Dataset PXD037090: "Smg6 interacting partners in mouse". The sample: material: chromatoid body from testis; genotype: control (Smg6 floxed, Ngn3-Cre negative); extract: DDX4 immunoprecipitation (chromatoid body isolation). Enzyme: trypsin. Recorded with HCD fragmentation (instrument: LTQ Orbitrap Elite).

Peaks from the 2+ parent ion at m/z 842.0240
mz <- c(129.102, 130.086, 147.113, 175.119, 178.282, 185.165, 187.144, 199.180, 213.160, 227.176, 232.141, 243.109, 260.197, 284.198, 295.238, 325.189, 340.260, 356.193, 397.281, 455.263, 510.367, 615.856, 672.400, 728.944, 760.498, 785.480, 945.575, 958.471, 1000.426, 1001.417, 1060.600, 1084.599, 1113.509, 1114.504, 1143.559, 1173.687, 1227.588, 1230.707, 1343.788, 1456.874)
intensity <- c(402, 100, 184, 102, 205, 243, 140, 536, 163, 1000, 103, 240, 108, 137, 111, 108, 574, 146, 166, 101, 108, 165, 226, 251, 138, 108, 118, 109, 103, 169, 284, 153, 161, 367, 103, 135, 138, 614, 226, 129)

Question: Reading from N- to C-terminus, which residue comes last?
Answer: Lysine (K).

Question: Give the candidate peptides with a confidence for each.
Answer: ILLLGLDNAGKTTLLK
Posterior probability: 99%
Close rivals: nothing close

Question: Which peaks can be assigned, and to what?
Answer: 147.113 y1, 260.197 y2, 760.498 y7, 945.575 y9, 1060.600 y10, 1173.687 y11, 1230.707 y12, 615.856 y12 2+, 1343.788 y13, 672.400 y13 2+, 1456.874 y14, 728.944 y14 2+, 785.480 y15 2+, 227.176 b2, 340.260 b3, 510.367 b5, 129.102 y1-H2O, 130.086 y1-NH3, 199.180 a2, 243.109 int. NAG, 284.198 int. LLG, 397.281 int. LLLG

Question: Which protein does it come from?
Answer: ADP-ribosylation factor-like protein 3 (Arl3, Q9WUL7), residues 20 to 35.

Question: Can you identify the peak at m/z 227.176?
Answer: Peak m/z 227.176 -> b2: the first 2 residues (IL), charge 1+.